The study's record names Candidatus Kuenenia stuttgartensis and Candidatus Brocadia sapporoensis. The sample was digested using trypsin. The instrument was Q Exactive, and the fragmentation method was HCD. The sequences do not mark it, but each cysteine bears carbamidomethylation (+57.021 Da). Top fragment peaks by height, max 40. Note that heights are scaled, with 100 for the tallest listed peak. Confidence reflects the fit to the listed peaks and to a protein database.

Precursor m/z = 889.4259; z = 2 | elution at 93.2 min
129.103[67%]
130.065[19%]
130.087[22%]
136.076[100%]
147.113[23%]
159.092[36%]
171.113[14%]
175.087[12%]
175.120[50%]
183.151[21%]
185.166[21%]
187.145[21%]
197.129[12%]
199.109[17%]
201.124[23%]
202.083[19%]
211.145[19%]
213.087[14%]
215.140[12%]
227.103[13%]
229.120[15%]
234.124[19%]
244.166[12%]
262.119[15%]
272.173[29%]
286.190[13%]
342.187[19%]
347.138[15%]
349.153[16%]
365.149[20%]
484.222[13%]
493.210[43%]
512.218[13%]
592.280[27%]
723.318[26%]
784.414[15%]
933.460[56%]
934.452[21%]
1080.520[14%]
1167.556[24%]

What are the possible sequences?
YSNFVSFPIMVCGEK, 99%

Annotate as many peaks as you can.
  129.103 y1-H2O
  130.087 y1-NH3
  136.076 imm(Y)
  147.113 y1
  342.187 internal PIM
  347.138 b3-H2O
  349.153 internal SNF
  365.149 b3
  484.222 a4
  493.210 y4
  512.218 b4
  592.280 y5
  723.318 y6
  933.460 y8
  1080.520 y9
  1167.556 y10

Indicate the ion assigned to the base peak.
At m/z 136.076: imm(Y), corresponding to the immonium ion of tyrosine.

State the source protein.
Chaperone protein HtpG (HtpG, Q1PZN3, Kuenenia stuttgartiensis), residues 203 to 217.

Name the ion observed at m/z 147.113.
Peak at m/z 147.113, assigned y1: the last residue (K), charge 1+.

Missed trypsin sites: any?
It has none.